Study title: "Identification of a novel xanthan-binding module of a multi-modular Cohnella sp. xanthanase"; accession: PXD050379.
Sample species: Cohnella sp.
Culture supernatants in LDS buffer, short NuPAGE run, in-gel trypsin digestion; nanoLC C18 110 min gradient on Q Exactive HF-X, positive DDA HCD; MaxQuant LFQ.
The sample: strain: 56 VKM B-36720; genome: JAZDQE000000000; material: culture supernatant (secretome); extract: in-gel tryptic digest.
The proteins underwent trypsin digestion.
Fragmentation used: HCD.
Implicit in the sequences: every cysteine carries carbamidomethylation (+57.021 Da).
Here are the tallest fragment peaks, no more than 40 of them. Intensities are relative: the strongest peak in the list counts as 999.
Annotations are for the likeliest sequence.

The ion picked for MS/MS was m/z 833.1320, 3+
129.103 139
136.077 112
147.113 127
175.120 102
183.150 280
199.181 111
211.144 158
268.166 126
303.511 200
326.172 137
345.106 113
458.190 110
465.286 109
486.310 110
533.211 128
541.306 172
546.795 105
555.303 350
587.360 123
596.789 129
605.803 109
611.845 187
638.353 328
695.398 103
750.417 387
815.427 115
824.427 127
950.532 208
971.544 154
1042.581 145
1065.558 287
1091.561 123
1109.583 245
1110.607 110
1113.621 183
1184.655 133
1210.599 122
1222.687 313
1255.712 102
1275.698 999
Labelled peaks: 136.08 -> imm Y, 175.12 -> y1, 183.15 -> internal-PI-CO, 211.14 -> internal-PI, 268.17 -> internal-PIG, 326.17 -> internal-PID, 486.31 -> y4, 546.80 -> b10-NH3^2, 555.30 -> b10^2, 587.36 -> y5, 611.85 -> b11^2, 638.35 -> y11^2, 750.42 -> y6, 950.53 -> y8, 1065.56 -> y9, 1222.69 -> b11, 1275.70 -> y11
Sequence: NKKEDQPIGVIPIDSIYTPITR 0.90
Formula: C112H185N29O35; Bond coverage: 8 of 21; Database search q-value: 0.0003; Protein: DNA-directed RNA polymerase subunit alpha (rpoA, A0ABT6TAV5); Residues: 154-175; Observed mass: 2496.374 Da; Order not fixed by the main ion series: N1-V10, P12-I13, S15-I16, P19-T21